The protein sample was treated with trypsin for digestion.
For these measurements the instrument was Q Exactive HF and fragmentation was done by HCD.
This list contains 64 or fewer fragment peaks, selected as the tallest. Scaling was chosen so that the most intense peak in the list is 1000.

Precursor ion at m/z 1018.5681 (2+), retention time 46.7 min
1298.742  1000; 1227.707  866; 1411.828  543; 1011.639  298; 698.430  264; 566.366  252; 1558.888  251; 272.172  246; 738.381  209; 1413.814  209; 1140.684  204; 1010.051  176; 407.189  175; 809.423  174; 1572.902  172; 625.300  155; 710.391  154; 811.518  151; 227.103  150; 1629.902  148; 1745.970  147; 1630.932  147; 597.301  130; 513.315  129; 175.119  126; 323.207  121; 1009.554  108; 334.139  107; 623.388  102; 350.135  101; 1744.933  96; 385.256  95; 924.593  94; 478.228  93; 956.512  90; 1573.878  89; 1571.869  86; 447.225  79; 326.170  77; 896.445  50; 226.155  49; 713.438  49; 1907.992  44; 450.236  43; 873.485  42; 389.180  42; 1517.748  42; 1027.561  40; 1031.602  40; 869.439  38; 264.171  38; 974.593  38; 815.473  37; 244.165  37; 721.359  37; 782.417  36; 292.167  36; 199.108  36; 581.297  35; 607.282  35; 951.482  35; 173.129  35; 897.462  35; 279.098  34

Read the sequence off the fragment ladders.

In neutral form, the 2+ precursor at m/z 1018.5681 has a mass of 2035.122 Da.

y ladder, read from the C-terminal end, beginning with water plus a proton (19.018):
y1 175.119: +156.101 = R
y2 272.172: +97.053 = P
y3 385.256: +113.084 = L/I
y4 513.315: +128.059 = Q
y5 698.430: +185.115 = K(+57.02)
y6 811.518: +113.088 = L/I
y7 924.593: +113.075 = L/I
y8 1011.639: +87.046 = S
y9 1140.684: +129.045 = E
y10 1227.707: +87.023 = S
y11 1298.742: +71.035 = A
y12 1411.828: +113.086 = L/I
y13 1558.888: +147.060 = F
y15 1744.933: +186.045 = tentatively A + D, or E + G, order unknown
y16 1907.992: +163.059 = Y
MH+ minus the last y ion: 128.14 = K

The b series is read from the N-terminus and starts from a proton (1.007):
b2 292.167: +291.160 = tentatively K + Y, order unknown
b3 407.189: +115.022 = D
b4 478.228: +71.039 = A
b5 625.300: +147.072 = F
b6 738.381: +113.081 = L/I
b7 809.423: +71.042 = A
b8 896.445: +87.022 = S

The match is the peptide KYDAFLASESLIK[Carbamidomethyl]QIPR. Its calculated mass is 2035.110 Da. The steps do not tell L from I, so the letters chosen there are not shown by the ladders.

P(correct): 90%
Fragment matches:
y11 1298.742
y10 1227.707
y12 1411.828
y8 1011.639
y5 698.430
y13 1558.888
y2 272.172
b6 738.381
y9 1140.684
precursor-NH3^2 1010.051
b3 407.189
b7 809.423
b5 625.300
a6 710.391
y6 811.518
y14 1629.902
a5 597.301
y4 513.315
y1 175.119
precursor-H2O^2 1009.554
DAF internal 334.139
YDA internal 350.135
y15 1744.933
y3 385.256
y7 924.593
b4 478.228
DAFL internal 447.225
b8 896.445
y16 1907.992
a4 450.236
b3-H2O 389.180
a2 264.171
y14^2 815.473
b6-NH3 721.359
b2 292.167
b5-H2O 607.282
YD internal 279.098